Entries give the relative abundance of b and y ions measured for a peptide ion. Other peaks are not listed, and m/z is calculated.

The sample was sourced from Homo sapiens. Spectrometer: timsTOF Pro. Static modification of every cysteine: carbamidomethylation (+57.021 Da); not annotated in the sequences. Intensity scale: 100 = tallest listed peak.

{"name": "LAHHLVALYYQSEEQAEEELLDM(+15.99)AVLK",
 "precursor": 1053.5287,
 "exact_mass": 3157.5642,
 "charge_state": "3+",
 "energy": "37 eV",
 "mass": [260.197,359.265,430.302,459.246,577.338,655.356,671.399,692.365,698.872,742.436,752.882,805.449,827.915,855.520,891.944,927.463,991.984,1018.583,1047.575,1056.505,1121.027,1176.618,1181.647,1234.111,1305.661],
 "int": [46,81,76,77,43,86,88,99,91,16,72,23,100,63,33,73,77,70,47,87,67,61,57,42,85],
 "label": ["y(2)","y(3)","y(4)","b(4)","y(5)","b(11)(2+)","b(6)","y(6)","b(12)(2+)","b(7)","y(13)(2+)","y(7)","b(14)(2+)","b(8)","b(15)(2+)","b(16)(2+)","b(17)(2+)","b(9)","y(9)","b(18)(2+)","b(19)(2+)","y(10)","b(10)","b(21)(2+)","y(11)"]}

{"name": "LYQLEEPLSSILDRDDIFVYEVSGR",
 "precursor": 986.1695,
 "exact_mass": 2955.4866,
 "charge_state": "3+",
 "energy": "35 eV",
 "mass": [277.155,405.211,405.213,418.241,518.297,547.283,647.340,710.347,728.365,776.383,842.420,873.435,898.963,956.484,985.995,986.519,1042.537,1069.568,1091.063,1155.584,1220.106,1270.134,1276.648,1363.184],
 "int": [12,84,100,35,59,27,67,35,22,71,34,25,30,31,38,57,24,21,68,42,41,24,53,37],
 "label": ["b(2)","y(7)(2+)","b(3)","y(4)","b(4)","y(5)","b(5)","y(6)","y(12)(2+)","b(6)","y(14)(2+)","b(7)","y(15)(2+)","y(8)","y(17)(2+)","b(8)","y(18)(2+)","y(9)","y(19)(2+)","y(20)(2+)","y(21)(2+)","b(21)(2+)","y(22)(2+)","b(23)(2+)"]}

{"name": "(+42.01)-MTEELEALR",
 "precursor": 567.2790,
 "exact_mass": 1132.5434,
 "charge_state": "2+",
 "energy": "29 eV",
 "mass": [488.283,601.367,730.409,859.452,959.439,960.500],
 "int": [100,76,56,87,23,80],
 "label": ["y(4)","y(5)","y(6)","y(7)","b(8)","y(8)"]}

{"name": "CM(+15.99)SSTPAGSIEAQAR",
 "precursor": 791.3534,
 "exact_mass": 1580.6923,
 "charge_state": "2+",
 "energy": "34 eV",
 "mass": [308.073,395.105,482.137,574.294,583.185,687.378,751.275,774.410,831.432,895.328,902.469,999.522,1008.412,1100.569,1187.601,1274.634],
 "int": [91,35,90,43,63,43,100,56,56,57,24,84,80,45,70,56],
 "label": ["b(2)","b(3)","b(4)","y(5)","b(5)","y(6)","b(7)","y(7)","y(8)","b(9)","y(9)","y(10)","b(10)","y(11)","y(12)","y(13)"]}

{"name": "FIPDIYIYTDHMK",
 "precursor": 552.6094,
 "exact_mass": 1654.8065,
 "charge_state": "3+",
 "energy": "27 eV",
 "mass": [261.160,415.212,530.239,535.752,586.324,592.294,631.287,649.808,689.838,698.334,749.387,794.350,907.434,1070.498,1183.582,1298.609],
 "int": [41,88,33,47,37,39,98,49,88,100,46,70,25,28,55,14],
 "label": ["b(2)","y(3)","y(4)","y(8)(2+)","b(5)","y(9)(2+)","y(5)","y(10)(2+)","b(11)(2+)","y(11)(2+)","b(6)","y(6)","y(7)","y(8)","y(9)","y(10)"]}

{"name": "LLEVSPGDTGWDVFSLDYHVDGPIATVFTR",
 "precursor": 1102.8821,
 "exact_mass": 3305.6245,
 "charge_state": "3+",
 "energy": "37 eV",
 "mass": [227.175,356.218,455.286,542.318,639.371,811.420,895.957,912.467,961.547,1076.539,1076.573,1383.164],
 "int": [100,23,48,73,52,63,95,62,41,80,61,45],
 "label": ["b(2)","b(3)","b(4)","b(5)","b(6)","b(8)","y(16)(2+)","b(9)","y(9)","y(19)(2+)","y(10)","y(25)(2+)"]}

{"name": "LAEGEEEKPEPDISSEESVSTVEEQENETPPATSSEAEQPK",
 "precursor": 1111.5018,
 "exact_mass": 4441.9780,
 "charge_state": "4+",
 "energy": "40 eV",
 "mass": [438.209,621.304,671.828,762.857,788.378,870.894,875.411,935.415,976.458,1028.466,1047.495,1071.982,1172.040,1241.601],
 "int": [56,100,55,33,35,23,25,51,23,42,36,6,42,27],
 "label": ["y(8)(2+)","y(12)(2+)","y(13)(2+)","b(14)(2+)","y(7)","b(16)(2+)","y(8)","b(17)(2+)","y(9)","b(19)(2+)","y(10)","b(20)(2+)","b(22)(2+)","y(12)"]}

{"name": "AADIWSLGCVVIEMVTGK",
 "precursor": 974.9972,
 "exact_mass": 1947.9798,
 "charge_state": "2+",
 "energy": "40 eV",
 "mass": [258.108,371.193,404.250,535.291,557.272,644.304,757.388,777.417,876.486,974.440,975.554,1073.508,1135.585,1192.606,1305.691,1392.723,1545.744],
 "int": [100,49,47,85,48,42,40,60,50,29,54,38,23,8,37,31,29],
 "label": ["b(3)","b(4)","y(4)","y(5)","b(5)","b(6)","b(7)","y(7)","y(8)","b(9)","y(9)","b(10)","y(10)","y(11)","y(12)","y(13)","b(14)"]}

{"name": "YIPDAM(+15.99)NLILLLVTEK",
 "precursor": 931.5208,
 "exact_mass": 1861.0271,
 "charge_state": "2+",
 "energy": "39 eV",
 "mass": [377.203,560.271,589.356,702.440,815.524,928.608,934.434,1041.692,1155.735],
 "int": [91,75,70,46,60,100,77,60,64],
 "label": ["y(3)","b(5)","y(5)","y(6)","y(7)","y(8)","b(8)","y(9)","y(10)"]}

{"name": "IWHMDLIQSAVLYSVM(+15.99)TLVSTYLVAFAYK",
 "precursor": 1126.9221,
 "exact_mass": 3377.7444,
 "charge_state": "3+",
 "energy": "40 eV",
 "mass": [381.213,528.282,599.319,698.387,811.471,861.463,974.535,1059.542,1075.582,1109.076,1124.556,1162.614,1171.621,1475.814],
 "int": [61,20,100,34,37,59,88,39,28,41,70,37,31,37],
 "label": ["y(3)","y(4)","y(5)","y(6)","y(7)","y(15)(2+)","y(8)","b(18)(2+)","y(9)","b(19)(2+)","b(9)","y(10)","y(21)(2+)","y(13)"]}

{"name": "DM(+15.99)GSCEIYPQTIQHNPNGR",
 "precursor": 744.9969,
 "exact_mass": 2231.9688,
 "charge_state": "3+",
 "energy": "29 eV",
 "mass": [263.070,320.091,407.123,443.236,518.768,557.279,567.154,631.323,694.338,696.196,712.855,769.397,809.280,822.397,913.934,957.450,972.344,985.961,1164.587],
 "int": [100,35,37,53,22,8,31,46,20,12,53,31,29,30,18,51,18,60,23],
 "label": ["b(2)","b(3)","b(4)","y(4)","y(9)(2+)","y(5)","b(5)","y(11)(2+)","y(6)","b(6)","y(12)(2+)","y(13)(2+)","b(7)","y(7)","y(15)(2+)","y(16)(2+)","b(8)","y(17)(2+)","y(10)"]}